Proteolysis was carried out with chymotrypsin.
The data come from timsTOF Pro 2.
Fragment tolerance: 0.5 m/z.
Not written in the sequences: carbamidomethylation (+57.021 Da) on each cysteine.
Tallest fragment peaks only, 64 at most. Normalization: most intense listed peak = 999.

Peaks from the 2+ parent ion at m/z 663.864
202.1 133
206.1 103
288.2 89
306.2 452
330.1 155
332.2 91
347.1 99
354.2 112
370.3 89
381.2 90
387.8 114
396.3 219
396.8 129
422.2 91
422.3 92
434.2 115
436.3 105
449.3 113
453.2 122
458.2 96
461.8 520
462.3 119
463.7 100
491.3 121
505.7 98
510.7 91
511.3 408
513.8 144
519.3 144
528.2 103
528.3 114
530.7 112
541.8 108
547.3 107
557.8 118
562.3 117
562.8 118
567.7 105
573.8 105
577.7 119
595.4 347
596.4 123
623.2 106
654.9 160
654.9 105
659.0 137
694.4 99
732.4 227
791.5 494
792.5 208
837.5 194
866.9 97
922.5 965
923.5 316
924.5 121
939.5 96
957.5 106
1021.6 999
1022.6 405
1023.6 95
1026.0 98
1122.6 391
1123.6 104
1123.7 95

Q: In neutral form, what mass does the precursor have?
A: The value is 1325.713 Da, the product of (m/z − 1.00728) and 2.

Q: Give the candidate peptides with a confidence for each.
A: AIGKPQPVMVTW
Confidence in the match: 0.99

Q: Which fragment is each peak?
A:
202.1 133 ?
206.1 103 ?
288.2 89 y2-H2O+
306.2 452 y2+
330.1 155 ?
332.2 91 ?
347.1 99 ?
354.2 112 ?
370.3 89 b4+
381.2 90 ?
387.8 114 ?
396.3 219 ?
396.8 129 ?
422.2 91 ?
422.3 92 ?
434.2 115 ?
436.3 105 ?
449.3 113 b5-H2O+
453.2 122 ?
458.2 96 ?
461.8 520 b9++
462.3 119 ?
463.7 100 ?
491.3 121 ?
505.7 98 ?
510.7 91 ?
511.3 408 b10++
513.8 144 ?
519.3 144 ?
528.2 103 ?
528.3 114 ?
530.7 112 ?
541.8 108 ?
547.3 107 ?
557.8 118 ?
562.3 117 ?
562.8 118 ?
567.7 105 ?
573.8 105 ?
577.7 119 ?
595.4 347 b6+
596.4 123 b6+ 13C
623.2 106 ?
654.9 160 precursor-H2O++
654.9 105 ?
659.0 137 ?
694.4 99 ?
732.4 227 y6+
791.5 494 b8+
792.5 208 b8+ 13C
837.5 194 ?
866.9 97 ?
922.5 965 b9+
923.5 316 b9+ 13C
924.5 121 ?
939.5 96 y8-H2O+
957.5 106 y8+
1021.6 999 b10+
1022.6 405 b10+ 13C
1023.6 95 ?
1026.0 98 ?
1122.6 391 b11+
1123.6 104 b11+ 13C
1123.7 95 ?

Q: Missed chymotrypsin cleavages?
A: No.

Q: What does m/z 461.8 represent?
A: The ion at m/z 461.8 is b9++, corresponding to the first 9 residues (AIGKPQPVM), charge 2+.

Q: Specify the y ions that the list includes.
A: y2, y6 and y8.